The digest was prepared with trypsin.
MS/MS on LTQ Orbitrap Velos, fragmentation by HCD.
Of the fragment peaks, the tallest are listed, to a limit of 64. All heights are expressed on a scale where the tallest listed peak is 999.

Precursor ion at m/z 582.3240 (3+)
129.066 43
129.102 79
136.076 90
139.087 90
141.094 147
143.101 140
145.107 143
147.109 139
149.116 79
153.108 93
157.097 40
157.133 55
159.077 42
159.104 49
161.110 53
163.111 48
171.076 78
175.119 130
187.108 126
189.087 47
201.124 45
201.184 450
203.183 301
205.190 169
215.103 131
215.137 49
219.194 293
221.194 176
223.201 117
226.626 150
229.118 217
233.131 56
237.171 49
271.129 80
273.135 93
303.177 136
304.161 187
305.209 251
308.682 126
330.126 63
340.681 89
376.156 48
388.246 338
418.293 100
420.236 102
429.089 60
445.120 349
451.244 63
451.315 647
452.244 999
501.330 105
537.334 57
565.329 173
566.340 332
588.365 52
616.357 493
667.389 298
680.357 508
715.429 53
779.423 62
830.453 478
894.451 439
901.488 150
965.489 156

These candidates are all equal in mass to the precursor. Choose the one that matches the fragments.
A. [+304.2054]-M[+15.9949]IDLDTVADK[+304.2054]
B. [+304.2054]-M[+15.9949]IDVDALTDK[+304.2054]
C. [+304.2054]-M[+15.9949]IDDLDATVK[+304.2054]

B fits best. b and y ions with a match: 5 for A, 9 for B and 4 for C.

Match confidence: confident, 99%
Assignments: {"b1": 452.24, "y1": 451.32, "b3": 680.36, "b3-CH4SO": 616.36, "b5-CH4SO": 830.45, "b5": 894.45, "y2": 566.34, "y3": 667.39, "intact tag": 305.21, "b2": 565.33, "b6": 965.49, "b6-CH4SO": 901.49, "b2-CH4SO": 501.33, "int DVD": 330.13, "b4": 779.42, "a2": 537.33, "b4-CH4SO": 715.43}